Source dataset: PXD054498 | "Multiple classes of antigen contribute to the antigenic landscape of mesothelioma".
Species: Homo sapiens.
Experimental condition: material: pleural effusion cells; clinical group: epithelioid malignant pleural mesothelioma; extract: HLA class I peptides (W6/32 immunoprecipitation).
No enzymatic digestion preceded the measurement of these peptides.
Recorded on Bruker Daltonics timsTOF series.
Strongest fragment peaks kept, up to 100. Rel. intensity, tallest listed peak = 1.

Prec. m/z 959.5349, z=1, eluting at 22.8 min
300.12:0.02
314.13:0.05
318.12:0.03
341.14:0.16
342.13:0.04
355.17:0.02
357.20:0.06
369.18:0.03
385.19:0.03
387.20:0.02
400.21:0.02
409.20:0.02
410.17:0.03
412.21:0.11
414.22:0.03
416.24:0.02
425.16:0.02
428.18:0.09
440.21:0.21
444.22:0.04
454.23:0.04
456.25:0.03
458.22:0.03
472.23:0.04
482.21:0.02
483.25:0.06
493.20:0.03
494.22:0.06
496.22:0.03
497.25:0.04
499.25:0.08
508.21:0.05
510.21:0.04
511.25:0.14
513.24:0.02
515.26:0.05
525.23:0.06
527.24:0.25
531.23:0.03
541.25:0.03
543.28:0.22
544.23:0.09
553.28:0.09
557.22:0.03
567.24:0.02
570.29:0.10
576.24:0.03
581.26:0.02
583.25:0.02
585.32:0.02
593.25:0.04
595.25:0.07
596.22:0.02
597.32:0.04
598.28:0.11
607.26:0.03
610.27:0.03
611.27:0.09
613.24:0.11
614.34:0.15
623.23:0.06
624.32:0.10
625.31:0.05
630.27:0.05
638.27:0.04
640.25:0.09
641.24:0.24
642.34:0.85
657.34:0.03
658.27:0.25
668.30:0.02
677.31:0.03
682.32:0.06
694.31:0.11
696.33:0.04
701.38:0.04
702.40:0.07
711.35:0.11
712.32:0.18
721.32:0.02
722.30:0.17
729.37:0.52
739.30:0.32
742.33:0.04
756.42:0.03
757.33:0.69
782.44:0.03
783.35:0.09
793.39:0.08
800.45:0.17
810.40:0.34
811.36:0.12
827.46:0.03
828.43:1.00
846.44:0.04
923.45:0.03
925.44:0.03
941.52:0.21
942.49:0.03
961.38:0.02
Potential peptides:
  KEVGEVSVL - very high
Modified residues: none
Formula: C42H74N10O15
Taxon: Homo sapiens
Peak assignments:
702.40,y7
357.20,b3 +KEV
414.22,b4 +G
543.28,b5 +E
642.34,b6 +V
729.37,b7 +S
828.43,b8 +V
585.32,y6-18
624.32,b6-18
625.31,b6-17
711.35,b7-18
712.32,b7-17
810.40,b8-18
614.34,a6
701.38,a7
800.45,a8
941.52,precursor-18
942.49,precursor-17
Likely interfering peptide: TESPENVAL [z=1] - b3 318.12, y4 416.24, b6 658.27, b7 757.33